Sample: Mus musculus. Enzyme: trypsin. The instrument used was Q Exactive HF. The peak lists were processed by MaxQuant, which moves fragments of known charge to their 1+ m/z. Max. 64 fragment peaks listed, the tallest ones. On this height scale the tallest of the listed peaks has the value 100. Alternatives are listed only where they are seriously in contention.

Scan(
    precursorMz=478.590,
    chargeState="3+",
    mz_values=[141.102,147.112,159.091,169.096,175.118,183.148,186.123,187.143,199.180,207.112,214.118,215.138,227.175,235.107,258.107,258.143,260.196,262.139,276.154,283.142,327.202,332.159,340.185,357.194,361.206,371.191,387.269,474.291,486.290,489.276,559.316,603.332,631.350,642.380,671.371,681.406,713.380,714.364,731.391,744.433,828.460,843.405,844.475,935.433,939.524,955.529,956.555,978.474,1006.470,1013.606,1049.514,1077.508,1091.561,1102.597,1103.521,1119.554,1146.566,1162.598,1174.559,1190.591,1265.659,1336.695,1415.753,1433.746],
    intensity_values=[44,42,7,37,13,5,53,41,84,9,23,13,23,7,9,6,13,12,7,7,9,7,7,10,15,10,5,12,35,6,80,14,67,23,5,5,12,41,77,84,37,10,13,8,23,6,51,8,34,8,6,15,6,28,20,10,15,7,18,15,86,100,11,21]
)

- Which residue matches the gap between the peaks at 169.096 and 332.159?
  Subtraction gives 163.063, which matches the residue mass of tyrosine (Y) (163.063).

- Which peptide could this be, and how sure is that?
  {"PAYFQRPENALK": "99%"}

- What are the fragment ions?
  1336.695 (y11), 1265.659 (y10), 141.102 (a2), 147.112 (y1), 169.096 (b2), 1102.597 (y9), 1433.746 (prec), 1103.521 (b9), 1174.559 (b10), 1146.566 (a10), 260.196 (y2), 843.405 (b7-NH3), 332.159 (b3), 955.529 (y8), 671.371 (y6)

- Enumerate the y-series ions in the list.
  y1, y2, y6, y8, y9, y10 and y11.

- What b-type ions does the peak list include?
  b2, b3, b9 and b10.